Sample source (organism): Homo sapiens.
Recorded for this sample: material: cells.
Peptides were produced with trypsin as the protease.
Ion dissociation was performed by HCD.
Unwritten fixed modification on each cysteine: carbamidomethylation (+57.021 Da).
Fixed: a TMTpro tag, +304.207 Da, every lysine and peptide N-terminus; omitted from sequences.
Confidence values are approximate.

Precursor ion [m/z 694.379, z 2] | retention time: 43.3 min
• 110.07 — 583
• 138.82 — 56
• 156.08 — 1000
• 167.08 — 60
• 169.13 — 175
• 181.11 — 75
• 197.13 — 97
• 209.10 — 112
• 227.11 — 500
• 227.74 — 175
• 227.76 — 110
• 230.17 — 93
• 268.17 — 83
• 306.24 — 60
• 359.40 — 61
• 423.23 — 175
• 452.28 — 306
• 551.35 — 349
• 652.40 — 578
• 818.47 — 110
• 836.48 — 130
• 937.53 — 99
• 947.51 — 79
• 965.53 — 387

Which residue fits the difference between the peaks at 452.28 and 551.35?
Subtraction gives 99.07, which matches the residue mass of valine (V) (99.07).

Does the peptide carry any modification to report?
Negative.

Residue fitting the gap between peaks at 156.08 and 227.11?
A difference of 71.03 is observed; it matches alanine (A), residue mass 71.04.

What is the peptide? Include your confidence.
1. FVTPSEPVAH - 0.99

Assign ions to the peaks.
156.08 is y1; 227.11 is y2; 423.23 is y4; 452.28 is b1; 551.35 is b2; 652.40 is b3; 836.48 is b5; 965.53 is b6; 209.10 is y2-18; 818.47 is b5-18; 947.51 is b6-18; 937.53 is a6; 169.13 is internal PV-28; 197.13 is internal PV; 268.17 is internal PVA; 110.07 is imm H

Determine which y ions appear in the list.
y1, y2 and y4.

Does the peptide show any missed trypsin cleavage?
No.

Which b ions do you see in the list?
b1, b2, b3, b5 and b6.